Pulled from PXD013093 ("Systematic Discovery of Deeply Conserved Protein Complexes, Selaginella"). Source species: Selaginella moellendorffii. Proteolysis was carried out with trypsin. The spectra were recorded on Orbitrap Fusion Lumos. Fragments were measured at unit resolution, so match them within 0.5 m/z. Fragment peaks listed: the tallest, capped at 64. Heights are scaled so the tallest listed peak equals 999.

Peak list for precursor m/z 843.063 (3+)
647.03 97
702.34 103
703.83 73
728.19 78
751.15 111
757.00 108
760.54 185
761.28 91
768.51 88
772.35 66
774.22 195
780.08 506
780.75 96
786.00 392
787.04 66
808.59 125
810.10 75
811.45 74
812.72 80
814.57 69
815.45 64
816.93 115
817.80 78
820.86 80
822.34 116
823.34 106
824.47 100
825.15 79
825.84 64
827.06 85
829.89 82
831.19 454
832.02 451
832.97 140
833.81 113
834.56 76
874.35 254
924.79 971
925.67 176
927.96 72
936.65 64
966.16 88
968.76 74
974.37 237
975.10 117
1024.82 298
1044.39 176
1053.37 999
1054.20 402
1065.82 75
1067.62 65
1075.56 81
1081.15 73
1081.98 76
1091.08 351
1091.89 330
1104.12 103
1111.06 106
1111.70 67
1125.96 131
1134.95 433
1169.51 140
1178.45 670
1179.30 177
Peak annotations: 1178.45 = y10 | 703.83 = y13²⁺ | 760.54 = y14²⁺ | 816.93 = y15²⁺ | 924.79 = y17²⁺ | 1024.82 = y19²⁺ | 1053.37 = y20²⁺ | 1134.95 = y21²⁺ | 786.00 = y22³⁺ | 647.03 = y12²⁺ or b13²⁺ | 702.34 = y6-NH3 or y20³⁺ | 1179.30 = y10+i
Putative IDs:
- TASYGTVTNIINGGLEC(cam)GKGEDDR	confident, 99%
PTMs: carbamidomethylation on C17
Chemical formula: C103H167N31O41S
Protein: Chitin-binding type-1 domain-containing protein (SELMODRAFT_269217, D8SUW5)
Protein positions: 256-279
Organism: Selaginella moellendorffii
Neutral mass: 2526.167 Da
Stretches of unproven order: T1-A2, T6-V7, T8-N9, N12-G14, L15-R24